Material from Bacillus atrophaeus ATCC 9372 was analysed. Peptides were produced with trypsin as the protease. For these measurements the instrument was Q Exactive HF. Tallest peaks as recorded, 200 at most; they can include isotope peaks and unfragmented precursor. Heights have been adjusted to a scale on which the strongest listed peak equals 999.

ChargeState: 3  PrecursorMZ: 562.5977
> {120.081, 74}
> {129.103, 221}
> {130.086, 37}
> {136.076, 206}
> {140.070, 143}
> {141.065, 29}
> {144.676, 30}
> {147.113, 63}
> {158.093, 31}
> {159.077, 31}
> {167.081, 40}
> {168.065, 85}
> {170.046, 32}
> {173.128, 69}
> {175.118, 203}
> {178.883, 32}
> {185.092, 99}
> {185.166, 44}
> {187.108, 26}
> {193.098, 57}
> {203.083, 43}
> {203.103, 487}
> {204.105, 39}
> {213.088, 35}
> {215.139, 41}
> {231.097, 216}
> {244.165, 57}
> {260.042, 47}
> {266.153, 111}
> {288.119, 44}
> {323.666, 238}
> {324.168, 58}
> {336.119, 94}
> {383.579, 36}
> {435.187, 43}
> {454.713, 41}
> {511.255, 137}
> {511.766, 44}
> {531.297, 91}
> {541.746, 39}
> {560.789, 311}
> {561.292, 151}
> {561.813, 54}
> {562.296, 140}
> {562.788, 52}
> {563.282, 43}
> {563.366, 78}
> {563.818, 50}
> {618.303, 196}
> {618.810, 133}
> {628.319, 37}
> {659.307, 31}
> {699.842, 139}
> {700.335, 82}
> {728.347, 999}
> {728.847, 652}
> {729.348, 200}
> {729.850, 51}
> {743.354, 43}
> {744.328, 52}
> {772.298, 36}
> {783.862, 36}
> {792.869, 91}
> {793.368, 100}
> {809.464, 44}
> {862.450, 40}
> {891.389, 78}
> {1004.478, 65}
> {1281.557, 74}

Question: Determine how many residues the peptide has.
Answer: It has 14 residues.

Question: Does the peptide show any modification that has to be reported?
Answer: No modification to report.

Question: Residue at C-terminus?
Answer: Arginine [R].

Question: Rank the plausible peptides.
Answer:
1) TEGYDVLFDDRAER	almost certain

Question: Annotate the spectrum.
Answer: 728.347 -> y12++, 728.847 -> y12++ M+1, 203.103 -> a2, 560.789 -> y9++, 323.666 -> y5++, 231.097 -> b2, 136.076 -> immonium Y, 175.118 -> y1, 729.348 -> y12++ M+2, 618.303 -> y10++, 561.292 -> y9++ M+1, 699.842 -> y11++, 511.255 -> y8++, 618.810 -> y10++ M+1, 266.153 -> y4++, 793.368 -> y13++ M+1, 336.119 -> internal GYD, 531.297 -> y4, 792.869 -> y13++, 891.389 -> y7-NH3, 120.081 -> immonium F, 1004.478 -> y8-NH3, 324.168 -> y5++ M+1, 744.328 -> y6-NH3, 729.850 -> y12++ M+3, 288.119 -> b3, 435.187 -> internal GYDV, 454.713 -> y7++, 204.105 -> a2 M+1, 628.319 -> y5-H2O, 783.862 -> y13-H2O++, 213.088 -> b2-H2O, 158.093 -> y1-NH3

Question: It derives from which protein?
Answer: Proline--tRNA ligase (proS, A0ABN3Z888), residues 498 to 511.

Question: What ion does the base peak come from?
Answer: m/z 728.347 = y12++; the last 12 residues (GYDVLFDDRAER), charge 2+.

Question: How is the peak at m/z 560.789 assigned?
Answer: m/z 560.789: y9++, the last 9 residues (VLFDDRAER), charge 2+.

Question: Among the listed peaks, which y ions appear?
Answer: y1, y4, y5, y7, y8, y9, y10, y11, y12 and y13.